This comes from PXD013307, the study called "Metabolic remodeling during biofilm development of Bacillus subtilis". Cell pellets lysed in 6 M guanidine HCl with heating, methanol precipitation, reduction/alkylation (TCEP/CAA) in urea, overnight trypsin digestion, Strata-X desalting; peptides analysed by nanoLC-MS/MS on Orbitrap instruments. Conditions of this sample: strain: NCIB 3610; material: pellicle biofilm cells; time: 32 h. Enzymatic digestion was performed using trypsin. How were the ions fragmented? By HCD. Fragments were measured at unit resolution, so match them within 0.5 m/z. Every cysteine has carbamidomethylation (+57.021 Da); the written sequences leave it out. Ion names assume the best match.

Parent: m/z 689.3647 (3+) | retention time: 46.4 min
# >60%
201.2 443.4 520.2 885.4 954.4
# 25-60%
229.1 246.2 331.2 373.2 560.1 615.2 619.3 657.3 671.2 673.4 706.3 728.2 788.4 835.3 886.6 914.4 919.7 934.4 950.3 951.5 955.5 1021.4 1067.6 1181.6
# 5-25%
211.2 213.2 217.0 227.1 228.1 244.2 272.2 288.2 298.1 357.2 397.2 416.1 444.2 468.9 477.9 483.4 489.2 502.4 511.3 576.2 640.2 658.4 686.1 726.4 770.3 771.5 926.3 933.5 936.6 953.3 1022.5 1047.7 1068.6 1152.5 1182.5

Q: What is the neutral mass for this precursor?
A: It is 2065.072 Da, since (m/z − 1.00728) × 3 gives that value.

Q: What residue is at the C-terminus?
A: Lysine, K.

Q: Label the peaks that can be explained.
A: 246.2 (y2 +VK); 489.2 (y4 +NE); 560.1 (y5 +A); 673.4 (y6 +L); 788.4 (y7 +D); 885.4 (y8 +P); 443.4 (y8(2+)); 726.4 (y13(2+)); 919.7 (y16(2+) +TER); 229.1 (b2 +DL); 615.2 (b5 +TER); 728.2 (b6 +L); 954.4 (b8 +PE); 477.9 (b8(2+)); 1067.6 (b9 +I); 1181.6 (b10 +N); 640.2 (b11(2+) +P); 357.2 (y3-H2O); 211.2 (b2-H2O); 201.2 (a2); 886.6 (y8 13C); 955.5 (b8 13C); 1068.6 (b9 13C); 1182.5 (b10 13C)

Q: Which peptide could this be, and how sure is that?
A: DLTERLPEINPDLANEVK
Reliability: 0.99

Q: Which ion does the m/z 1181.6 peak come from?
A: The identity of the m/z 1181.6 peak is b10: the first 10 residues (DLTERLPEIN), charge 1+.

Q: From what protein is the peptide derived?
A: Stage III sporulation protein D (spoIIID, P15281), residues 40 to 57.

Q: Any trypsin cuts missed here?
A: Cleavage was missed after R5, for a total of 1.

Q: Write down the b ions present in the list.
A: b2, b5, b6, b8, b9, b10 and b11.